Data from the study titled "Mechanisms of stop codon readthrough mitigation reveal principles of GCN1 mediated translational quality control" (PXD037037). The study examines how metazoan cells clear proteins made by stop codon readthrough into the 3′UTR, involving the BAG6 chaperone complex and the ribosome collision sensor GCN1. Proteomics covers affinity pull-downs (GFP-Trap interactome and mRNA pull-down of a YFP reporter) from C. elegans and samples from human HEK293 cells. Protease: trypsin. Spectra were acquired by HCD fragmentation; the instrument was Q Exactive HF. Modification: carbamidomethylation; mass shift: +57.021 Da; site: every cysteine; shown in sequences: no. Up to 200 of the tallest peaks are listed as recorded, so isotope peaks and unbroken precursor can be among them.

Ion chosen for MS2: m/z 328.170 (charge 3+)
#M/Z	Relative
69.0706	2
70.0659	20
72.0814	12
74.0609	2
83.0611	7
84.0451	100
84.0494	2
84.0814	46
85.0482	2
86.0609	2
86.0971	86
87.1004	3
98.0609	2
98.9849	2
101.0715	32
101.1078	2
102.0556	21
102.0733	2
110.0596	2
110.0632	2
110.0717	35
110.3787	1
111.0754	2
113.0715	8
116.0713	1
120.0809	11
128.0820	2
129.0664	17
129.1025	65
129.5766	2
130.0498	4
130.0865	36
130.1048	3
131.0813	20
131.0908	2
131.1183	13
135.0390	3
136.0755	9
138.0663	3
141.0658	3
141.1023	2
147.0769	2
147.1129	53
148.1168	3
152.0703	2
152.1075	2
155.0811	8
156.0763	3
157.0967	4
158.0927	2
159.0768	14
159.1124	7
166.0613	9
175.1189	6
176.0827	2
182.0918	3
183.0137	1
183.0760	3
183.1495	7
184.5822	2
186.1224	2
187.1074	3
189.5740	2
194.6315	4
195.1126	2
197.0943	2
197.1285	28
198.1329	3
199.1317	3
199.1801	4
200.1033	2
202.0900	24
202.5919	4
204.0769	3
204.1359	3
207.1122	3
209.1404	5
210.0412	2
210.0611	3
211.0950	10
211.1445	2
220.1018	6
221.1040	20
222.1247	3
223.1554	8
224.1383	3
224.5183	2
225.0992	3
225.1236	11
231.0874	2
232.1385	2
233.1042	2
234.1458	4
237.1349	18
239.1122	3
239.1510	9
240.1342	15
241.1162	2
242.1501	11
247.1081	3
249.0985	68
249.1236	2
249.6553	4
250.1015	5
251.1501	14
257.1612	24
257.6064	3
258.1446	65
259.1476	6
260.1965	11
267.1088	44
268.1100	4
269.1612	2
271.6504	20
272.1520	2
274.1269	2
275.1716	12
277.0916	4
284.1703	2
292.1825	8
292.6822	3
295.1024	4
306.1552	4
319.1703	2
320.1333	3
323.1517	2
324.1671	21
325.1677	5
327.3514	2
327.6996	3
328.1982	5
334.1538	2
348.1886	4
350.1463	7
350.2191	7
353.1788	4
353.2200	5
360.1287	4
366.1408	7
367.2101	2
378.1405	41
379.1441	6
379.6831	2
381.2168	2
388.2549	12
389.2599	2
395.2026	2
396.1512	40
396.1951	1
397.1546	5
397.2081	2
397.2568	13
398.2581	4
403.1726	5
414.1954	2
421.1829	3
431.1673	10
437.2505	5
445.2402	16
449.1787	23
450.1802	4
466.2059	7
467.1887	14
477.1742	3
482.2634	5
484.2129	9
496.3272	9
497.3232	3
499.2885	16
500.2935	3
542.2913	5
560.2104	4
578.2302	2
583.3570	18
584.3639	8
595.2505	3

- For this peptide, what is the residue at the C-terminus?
  Lysine, K.

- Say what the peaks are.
  m/z 147.1129: y1
m/z 74.0609: y1^2+
m/z 275.1716: y2
m/z 388.2549: y3
m/z 194.6315: y3^2+
m/z 267.1088: b2
m/z 396.1512: b3
m/z 467.1887: b4
m/z 595.2505: b5
m/z 129.1025: y1-H2O
m/z 130.0865: y1-NH3
m/z 257.1612: y2-H2O
m/z 258.1446: y2-NH3
m/z 129.5766: y2-NH3^2+
m/z 499.2885: y4-NH3
m/z 249.0985: b2-H2O
m/z 378.1405: b3-H2O
m/z 189.5740: b3-H2O^2+
m/z 449.1787: b4-H2O
m/z 102.0556: a1
m/z 239.1122: a2
m/z 466.2059: internal HEAQ
m/z 84.0451: imm(E-H2O)
m/z 84.0814: imm(K-NH3)
m/z 86.0971: imm(L/I)
m/z 101.0715: imm(Q)
m/z 101.1078: imm(K)
m/z 110.0717: imm(H)
m/z 85.0482: imm(E-H2O) iso1
m/z 87.1004: imm(L/I) iso1
m/z 102.0733: imm(Q) iso1
m/z 111.0754: imm(H) iso1
m/z 131.0908: y1-NH3 iso1
m/z 148.1168: y1 iso1
m/z 250.1015: b2-H2O iso1
m/z 259.1476: y2-NH3 iso1
m/z 268.1100: b2 iso1
m/z 379.1441: b3-H2O iso1
m/z 389.2599: y3 iso1
m/z 397.1546: b3 iso1
m/z 450.1802: b4-H2O iso1
m/z 500.2935: y4-NH3 iso1

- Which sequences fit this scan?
  EHEAQLQK
Certainty: 99%